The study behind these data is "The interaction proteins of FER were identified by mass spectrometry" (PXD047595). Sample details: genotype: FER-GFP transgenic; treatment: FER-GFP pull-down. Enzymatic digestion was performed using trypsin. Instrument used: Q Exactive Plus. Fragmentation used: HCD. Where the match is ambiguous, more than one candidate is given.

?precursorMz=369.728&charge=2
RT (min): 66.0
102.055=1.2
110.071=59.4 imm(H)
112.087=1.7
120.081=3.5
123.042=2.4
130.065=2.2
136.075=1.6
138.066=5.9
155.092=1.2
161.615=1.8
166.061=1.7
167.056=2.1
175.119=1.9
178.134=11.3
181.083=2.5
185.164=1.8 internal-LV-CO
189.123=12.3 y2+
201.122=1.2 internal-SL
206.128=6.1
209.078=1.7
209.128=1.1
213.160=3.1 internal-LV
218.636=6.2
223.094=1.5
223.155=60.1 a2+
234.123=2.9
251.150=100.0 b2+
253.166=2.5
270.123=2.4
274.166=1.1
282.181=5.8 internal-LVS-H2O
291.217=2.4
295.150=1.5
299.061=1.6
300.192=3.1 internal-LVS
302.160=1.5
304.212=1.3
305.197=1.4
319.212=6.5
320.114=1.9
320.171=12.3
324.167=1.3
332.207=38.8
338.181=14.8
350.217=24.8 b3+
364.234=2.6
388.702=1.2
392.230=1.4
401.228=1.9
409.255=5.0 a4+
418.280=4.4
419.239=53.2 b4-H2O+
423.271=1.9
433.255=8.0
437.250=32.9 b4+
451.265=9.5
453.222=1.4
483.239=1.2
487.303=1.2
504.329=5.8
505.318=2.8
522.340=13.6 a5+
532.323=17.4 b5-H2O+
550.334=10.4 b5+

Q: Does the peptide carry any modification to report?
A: No modification to report.

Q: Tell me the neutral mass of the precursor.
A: 737.441 Da, from (m/z − 1.00728) × 2.

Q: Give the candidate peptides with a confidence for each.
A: HLVSLIG
ID confidence: highly likely

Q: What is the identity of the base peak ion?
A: The identity of the m/z 251.150 peak is b2+: the first 2 residues (HL), charge 1+.